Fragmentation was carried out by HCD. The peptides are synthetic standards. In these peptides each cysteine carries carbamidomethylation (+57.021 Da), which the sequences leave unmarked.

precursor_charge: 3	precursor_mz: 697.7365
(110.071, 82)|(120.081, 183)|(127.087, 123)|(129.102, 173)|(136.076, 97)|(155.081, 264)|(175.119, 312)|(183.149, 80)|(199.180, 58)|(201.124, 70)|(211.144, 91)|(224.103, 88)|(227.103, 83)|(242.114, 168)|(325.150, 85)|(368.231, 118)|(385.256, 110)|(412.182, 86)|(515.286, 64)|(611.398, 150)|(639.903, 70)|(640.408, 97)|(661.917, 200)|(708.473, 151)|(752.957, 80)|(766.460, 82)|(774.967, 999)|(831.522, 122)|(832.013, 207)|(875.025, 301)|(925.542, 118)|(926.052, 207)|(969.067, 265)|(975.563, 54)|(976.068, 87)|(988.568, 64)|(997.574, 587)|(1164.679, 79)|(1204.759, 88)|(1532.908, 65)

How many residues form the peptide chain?
19 residues long.

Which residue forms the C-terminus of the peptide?
Arginine, written R.

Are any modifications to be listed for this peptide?
The answer is no.

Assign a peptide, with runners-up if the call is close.
PGSTSLPETPRLFPLLPLR (99%)

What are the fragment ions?
175.119 [y1+ +R], 385.256 [y3+ +PL], 708.473 [y6+ +PLL], 611.398 [y10++], 661.917 [y11++ +T], 774.967 [y13++ +PE], 875.025 [y15++ +SL], 925.542 [y16++ +T], 969.067 [y17++ +S], 997.574 [y18++ +G], 155.081 [b2+ +PG], 242.114 [b3+ +S], 368.231 [y3-NH3+], 1204.759 [y10-NH3+], 766.460 [y13-NH3++], 988.568 [y18-H2O++], 224.103 [b3-H2O+], 325.150 [b4-H2O+], 412.182 [b5-H2O+], 127.087 [a2+], 183.149 [int. LP-CO], 201.124 [int. SL], 211.144 [int. LP], 227.103 [int. PE], 120.081 [imm. F]

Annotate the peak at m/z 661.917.
Ion y11++ is the peak at m/z 661.917: the last 11 residues (TPRLFPLLPLR), charge 2+.

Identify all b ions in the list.
b2 and b3.

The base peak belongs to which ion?
Assignment for m/z 774.967: y13++, i.e. the last 13 residues (PETPRLFPLLPLR), charge 2+.

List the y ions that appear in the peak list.
y1, y3, y6, y10, y11, y13, y15, y16, y17 and y18.